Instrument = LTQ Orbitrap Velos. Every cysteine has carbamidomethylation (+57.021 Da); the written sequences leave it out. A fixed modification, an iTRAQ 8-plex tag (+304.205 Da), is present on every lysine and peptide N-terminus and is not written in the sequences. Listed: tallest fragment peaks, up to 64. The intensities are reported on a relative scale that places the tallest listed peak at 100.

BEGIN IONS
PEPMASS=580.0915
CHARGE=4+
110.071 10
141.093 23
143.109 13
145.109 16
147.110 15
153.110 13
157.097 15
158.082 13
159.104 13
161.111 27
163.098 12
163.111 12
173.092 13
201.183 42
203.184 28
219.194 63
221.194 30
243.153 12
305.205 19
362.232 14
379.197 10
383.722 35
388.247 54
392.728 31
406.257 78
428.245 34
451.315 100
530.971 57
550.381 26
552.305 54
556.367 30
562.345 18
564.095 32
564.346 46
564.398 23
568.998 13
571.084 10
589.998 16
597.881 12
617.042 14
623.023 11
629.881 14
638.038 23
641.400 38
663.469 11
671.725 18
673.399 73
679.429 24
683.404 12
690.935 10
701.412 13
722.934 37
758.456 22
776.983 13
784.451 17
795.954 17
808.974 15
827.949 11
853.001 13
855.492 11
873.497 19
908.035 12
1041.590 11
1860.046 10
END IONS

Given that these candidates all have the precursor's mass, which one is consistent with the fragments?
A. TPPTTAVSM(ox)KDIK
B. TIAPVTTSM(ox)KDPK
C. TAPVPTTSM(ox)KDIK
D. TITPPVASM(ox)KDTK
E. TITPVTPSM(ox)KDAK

TPPTTAVSM(ox)KDIK (A).

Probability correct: 99%
Peaks accounted for: 451.315 -> y1, 564.398 -> y2, 679.429 -> y3, 556.367 -> y4^2+, 629.881 -> y5^2+, 673.399 -> y6^2+, 722.934 -> y7^2+, 758.456 -> y8^2+, 808.974 -> y9^2+, 908.035 -> y11^2+, 638.038 -> y12^3+, 406.257 -> b1, 701.412 -> b4, 873.497 -> b6, 597.881 -> y5-CH4SO^2+, 641.400 -> y6-CH4SO^2+, 690.935 -> y7-CH4SO^2+, 776.983 -> y9-CH4SO^2+, 683.404 -> b4-H2O, 784.451 -> b5-H2O, 855.492 -> b6-H2O, 1041.590 -> b8-H2O, 564.095 -> precursor-CH4SO^4+, 564.346 -> precursor-CH4SO^4+ 13C